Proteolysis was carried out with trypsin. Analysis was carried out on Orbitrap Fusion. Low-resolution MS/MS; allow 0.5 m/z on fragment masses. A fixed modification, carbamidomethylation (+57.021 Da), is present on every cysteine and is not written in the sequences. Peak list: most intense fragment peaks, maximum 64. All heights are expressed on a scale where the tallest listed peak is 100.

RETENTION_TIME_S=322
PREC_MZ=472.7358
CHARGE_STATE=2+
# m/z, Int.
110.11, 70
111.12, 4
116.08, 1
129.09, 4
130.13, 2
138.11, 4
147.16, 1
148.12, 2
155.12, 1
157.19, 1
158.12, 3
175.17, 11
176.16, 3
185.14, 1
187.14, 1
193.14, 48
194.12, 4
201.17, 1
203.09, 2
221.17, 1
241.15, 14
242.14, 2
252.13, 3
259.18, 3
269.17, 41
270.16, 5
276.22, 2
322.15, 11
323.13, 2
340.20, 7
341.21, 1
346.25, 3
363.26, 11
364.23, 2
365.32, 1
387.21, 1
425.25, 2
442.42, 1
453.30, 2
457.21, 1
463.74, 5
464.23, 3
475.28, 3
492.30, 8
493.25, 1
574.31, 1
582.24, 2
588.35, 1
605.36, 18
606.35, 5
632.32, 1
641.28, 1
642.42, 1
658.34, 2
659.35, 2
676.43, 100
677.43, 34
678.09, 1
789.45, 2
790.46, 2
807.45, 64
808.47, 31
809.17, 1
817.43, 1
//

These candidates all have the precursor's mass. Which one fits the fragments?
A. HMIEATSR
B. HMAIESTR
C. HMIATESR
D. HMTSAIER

B. Totals of matched b and y ions: 6 for A, 11 for B, 6 for C and 6 for D.

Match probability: 99%
What each peak is:
mz,ion
175.17,y1
363.26,y3
492.30,y4
605.36,y5
676.43,y6
807.45,y7
269.17,b2
340.20,b3
453.30,b4
158.12,y1-NH3
259.18,y2-NH3
346.25,y3-NH3
475.28,y4-NH3
659.35,y6-NH3
790.46,y7-NH3
252.13,b2-NH3
322.15,b3-H2O
241.15,a2
425.25,a4
463.74,parent-H2O^2
364.23,y3 13C
493.25,y4 13C
606.35,y5 13C
677.43,y6 13C
808.47,y7 13C